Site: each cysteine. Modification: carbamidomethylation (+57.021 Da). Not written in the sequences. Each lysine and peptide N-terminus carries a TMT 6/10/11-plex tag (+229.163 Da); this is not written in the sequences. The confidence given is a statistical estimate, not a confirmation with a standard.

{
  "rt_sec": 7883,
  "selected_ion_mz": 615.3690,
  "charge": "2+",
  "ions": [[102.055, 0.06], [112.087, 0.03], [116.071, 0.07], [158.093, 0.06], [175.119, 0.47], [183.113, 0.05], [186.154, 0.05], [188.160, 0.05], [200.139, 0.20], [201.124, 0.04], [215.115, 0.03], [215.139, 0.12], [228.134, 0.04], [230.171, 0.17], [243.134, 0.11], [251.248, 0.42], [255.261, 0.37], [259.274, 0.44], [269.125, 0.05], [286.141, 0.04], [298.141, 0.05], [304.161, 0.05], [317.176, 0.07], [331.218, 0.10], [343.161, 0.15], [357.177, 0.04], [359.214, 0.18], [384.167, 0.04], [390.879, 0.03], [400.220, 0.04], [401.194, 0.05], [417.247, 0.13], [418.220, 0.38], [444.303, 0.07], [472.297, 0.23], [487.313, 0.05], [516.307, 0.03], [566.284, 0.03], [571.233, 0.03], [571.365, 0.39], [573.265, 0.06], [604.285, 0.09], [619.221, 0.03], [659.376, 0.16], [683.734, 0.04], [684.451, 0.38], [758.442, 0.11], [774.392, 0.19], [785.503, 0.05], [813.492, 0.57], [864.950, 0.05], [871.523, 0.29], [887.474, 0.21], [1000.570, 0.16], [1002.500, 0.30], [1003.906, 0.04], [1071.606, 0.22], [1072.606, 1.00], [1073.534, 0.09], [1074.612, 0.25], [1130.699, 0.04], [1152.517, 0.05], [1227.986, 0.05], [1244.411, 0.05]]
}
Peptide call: ELVLEIER [almost certain]
Modifications: only the fixed ones; Chemical formula: C52[13C]4H97N12[15N]O17; Monoisotopic mass: 1228.7230 Da; Mass error: +0.4 ppm; Share of listed intensity explained: 37%; Cleavages seen: 7 of 7; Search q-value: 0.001; From protein: Centrosomal protein CEP135 (MGAL_10B079780, A0A8B6DNA3); Position in protein: 435-442; Taxon: Mytilus galloprovincialis; Residues whose order the peaks leave open: none
Marked peaks:
102.055,Imm-E
112.087,Imm-R-NH3
158.093,y1-NH3
175.119,y1
230.171,tag ion
304.161,y2
331.218,a1
359.214,b1
400.220,y3-NH3
417.247,y3
444.303,a2
472.297,b2
571.365,b3
659.376,y5
684.451,b4
758.442,y6
785.503,a5
813.492,b5
871.523,y7

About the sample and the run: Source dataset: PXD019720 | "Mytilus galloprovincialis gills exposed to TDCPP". Sampled organism(s): Mytilus galloprovincialis. The sample: run type: fraction series; material: gills; mixed conditions: control, solvent control (acetone) and TDCPP 10 µg/L at 7 and 28 days; extract: high pH reversed-phase peptide fraction; fraction: fraction 2. Digest: trypsin. Measured on LTQ Orbitrap Elite.